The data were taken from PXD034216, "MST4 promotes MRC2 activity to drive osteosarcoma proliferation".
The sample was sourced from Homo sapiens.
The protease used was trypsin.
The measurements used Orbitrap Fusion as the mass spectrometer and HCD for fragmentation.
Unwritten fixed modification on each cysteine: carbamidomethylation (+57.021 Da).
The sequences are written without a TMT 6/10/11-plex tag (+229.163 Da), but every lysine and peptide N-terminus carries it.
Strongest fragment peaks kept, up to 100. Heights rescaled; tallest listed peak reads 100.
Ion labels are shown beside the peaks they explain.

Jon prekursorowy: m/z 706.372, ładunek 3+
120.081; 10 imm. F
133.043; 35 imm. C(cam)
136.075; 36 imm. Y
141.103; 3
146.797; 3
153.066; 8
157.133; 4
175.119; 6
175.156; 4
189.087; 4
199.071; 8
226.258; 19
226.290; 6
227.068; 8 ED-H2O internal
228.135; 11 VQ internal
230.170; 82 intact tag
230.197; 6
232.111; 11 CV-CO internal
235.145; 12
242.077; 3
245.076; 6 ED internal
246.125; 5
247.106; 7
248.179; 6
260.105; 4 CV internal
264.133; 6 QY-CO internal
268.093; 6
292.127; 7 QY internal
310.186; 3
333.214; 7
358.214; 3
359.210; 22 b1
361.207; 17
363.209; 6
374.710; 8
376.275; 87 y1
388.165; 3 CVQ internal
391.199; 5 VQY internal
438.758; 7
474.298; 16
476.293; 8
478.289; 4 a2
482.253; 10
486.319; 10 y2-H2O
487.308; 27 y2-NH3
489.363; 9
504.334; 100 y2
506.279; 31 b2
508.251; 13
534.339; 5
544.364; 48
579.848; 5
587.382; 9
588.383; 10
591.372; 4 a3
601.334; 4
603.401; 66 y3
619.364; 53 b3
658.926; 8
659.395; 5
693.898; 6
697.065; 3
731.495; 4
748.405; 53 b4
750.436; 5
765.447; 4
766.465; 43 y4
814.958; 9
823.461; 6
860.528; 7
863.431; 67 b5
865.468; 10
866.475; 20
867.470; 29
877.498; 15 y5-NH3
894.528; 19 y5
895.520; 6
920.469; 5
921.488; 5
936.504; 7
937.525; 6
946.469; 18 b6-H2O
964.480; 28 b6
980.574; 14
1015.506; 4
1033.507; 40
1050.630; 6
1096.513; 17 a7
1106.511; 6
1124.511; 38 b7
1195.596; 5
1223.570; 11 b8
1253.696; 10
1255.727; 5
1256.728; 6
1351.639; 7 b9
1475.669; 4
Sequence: EFLEDTCVQYVQK (99%)
Mods: only the fixed ones
Calculated mass: 2116.0916 Da
Share of listed intensity explained: 63%
Bond coverage: 12 of 12
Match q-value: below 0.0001
From protein: Endothelial protein C receptor (PROCR, Q9UNN8)
Precursor neutral mass: 2116.094 Da